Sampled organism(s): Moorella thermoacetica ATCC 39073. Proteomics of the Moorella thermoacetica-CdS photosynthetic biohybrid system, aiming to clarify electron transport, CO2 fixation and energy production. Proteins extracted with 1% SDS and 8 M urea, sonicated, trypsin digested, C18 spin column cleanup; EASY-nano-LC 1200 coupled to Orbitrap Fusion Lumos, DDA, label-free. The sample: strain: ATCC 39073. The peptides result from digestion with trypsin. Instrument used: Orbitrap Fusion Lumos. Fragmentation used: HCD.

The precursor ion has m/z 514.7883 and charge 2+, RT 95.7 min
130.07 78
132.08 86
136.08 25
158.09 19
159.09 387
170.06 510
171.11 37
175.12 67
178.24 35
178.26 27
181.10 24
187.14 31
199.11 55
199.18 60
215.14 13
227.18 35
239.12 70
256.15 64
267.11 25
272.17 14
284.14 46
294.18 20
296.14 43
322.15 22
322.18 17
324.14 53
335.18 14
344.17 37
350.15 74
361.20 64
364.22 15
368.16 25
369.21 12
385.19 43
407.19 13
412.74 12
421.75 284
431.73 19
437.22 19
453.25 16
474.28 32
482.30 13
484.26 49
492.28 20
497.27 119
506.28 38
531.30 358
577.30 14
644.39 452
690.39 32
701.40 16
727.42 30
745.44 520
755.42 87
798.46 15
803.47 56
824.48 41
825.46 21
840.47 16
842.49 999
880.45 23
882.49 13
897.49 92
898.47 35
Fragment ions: [(842.49, "y7"), (745.44, "y6"), (644.39, "y5"), (159.09, "imm(W)"), (531.30, "y4"), (421.75, "y7^2"), (175.12, "y1"), (256.15, "a2"), (361.20, "y2"), (199.11, "PT internal"), (284.14, "b2"), (385.19, "b3"), (824.48, "y7-H2O"), (506.28, "precursor-NH3^2"), (344.17, "y2-NH3"), (171.11, "LG internal"), (474.28, "y3"), (187.14, "TL-CO internal"), (727.42, "y6-H2O"), (181.10, "PT-H2O internal"), (825.46, "y7-NH3"), (158.09, "y1-NH3"), (364.22, "y6-H2O^2"), (215.14, "TL internal"), (482.30, "PTLGI internal"), (369.21, "PTLG internal"), (412.74, "y7-H2O^2")]
Candidate: WPTLGIWR - near certain
Theoretical neutral mass: 1027.5603 Da
Share of listed intensity explained: 66%
Backbone bonds with an ion: 7 of 7
Protein match: Uncharacterized protein (Maut_01911, A0A1D7XBR1)
Protein's organism: Neomoorella thermoacetica
Precursor neutral mass: 1027.562 Da
Order taken from the database: none
Further peaks fit a co-eluting peptide: LLLIEIMGK/2 at m/z 515.32, with b2 227.18, y3 335.18, y5 577.30, y6 690.39, y7 803.47